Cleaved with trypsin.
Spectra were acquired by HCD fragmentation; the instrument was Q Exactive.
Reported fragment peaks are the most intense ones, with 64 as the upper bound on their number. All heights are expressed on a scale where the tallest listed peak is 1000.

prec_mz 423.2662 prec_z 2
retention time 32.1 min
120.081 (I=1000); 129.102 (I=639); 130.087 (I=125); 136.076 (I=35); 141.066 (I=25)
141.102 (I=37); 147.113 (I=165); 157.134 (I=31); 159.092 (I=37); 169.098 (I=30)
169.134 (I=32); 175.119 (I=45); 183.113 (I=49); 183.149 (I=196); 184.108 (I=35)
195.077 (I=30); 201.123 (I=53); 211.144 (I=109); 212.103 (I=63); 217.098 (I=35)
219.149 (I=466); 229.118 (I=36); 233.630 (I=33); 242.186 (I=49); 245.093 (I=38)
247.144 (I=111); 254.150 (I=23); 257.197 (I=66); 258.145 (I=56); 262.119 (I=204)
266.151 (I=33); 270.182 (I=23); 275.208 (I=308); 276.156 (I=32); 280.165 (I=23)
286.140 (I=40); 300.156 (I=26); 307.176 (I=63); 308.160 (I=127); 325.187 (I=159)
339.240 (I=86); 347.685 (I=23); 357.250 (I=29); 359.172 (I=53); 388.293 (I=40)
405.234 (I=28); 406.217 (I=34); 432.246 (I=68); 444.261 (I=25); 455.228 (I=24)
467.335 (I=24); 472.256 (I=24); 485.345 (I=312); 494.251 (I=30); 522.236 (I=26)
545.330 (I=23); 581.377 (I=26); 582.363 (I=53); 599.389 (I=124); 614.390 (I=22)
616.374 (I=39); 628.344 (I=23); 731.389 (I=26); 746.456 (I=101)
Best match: VFNPIKK
Posterior probability: 99%
Modified residues: none
Theoretical neutral mass: 844.5171 Da
Intensity explained: 76%
Backbone bonds with an ion: 6 of 6
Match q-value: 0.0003
Precursor neutral mass: 844.518 Da
Order taken from the database: none
Explained peaks: 147.11 [y1] | 275.21 [y2] | 388.29 [y3] | 485.35 [y4] | 599.39 [y5] | 746.46 [y6] | 247.14 [b2] | 129.10 [y1-H2O] | 130.09 [y1-NH3] | 257.20 [y2-H2O] | 467.34 [y4-H2O] | 582.36 [y5-NH3] | 219.15 [a2] | 183.15 [internal-PI-CO] | 184.11 [internal-NP-CO] | 211.14 [internal-PI] | 212.10 [internal-NP] | 242.19 [internal-IK] | 262.12 [internal-FN] | 325.19 [internal-NPI] | 339.24 [internal-PIK] | 359.17 [internal-FNP] | 472.26 [internal-FNPI] | 120.08 [immonium F]